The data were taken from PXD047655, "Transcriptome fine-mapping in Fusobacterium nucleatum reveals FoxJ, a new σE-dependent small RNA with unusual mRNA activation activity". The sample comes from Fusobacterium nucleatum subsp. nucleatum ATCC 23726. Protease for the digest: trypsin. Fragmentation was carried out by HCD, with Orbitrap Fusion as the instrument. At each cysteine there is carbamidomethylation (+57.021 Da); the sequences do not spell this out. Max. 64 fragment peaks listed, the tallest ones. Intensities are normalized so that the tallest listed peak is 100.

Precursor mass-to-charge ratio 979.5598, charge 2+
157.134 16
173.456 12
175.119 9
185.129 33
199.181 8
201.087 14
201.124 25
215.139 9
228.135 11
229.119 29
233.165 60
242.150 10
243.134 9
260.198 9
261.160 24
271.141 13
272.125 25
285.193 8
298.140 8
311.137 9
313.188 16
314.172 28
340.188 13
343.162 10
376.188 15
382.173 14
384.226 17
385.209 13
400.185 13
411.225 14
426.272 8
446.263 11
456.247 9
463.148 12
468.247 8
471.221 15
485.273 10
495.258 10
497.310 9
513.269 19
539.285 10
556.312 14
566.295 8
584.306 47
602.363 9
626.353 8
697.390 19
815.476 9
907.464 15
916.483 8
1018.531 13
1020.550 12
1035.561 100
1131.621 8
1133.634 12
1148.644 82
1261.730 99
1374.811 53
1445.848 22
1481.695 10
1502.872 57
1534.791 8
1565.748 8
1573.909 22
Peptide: LAEAAGAIIIGYNVRPTTK
Confidence: 99%
Other possibilities: nothing close
Modifications: none
Calculated mass: 1957.0997 Da
Bond coverage: 12 of 18
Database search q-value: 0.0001
Peak identities: 157.134: a2; 185.129: b2; 201.087: internal AE; 242.150: internal GAI; 271.141: internal AAGA; 272.125: internal AEA; 313.188: internal AGAI; 314.172: b3; 343.162: internal AEAA; 385.209: b4; 446.263: y4; 456.247: b5; 485.273: a6; 495.258: b6-H2O; 513.269: b6; 556.312: a7; 566.295: b7-H2O; 584.306: b7; 602.363: y5; 697.390: b8; 815.476: y7; 1018.531: y9-NH3; 1035.561: y9; 1131.621: y10-NH3; 1148.644: y10; 1261.730: y11; 1374.811: y12; 1445.848: y13; 1502.872: y14; 1573.909: y15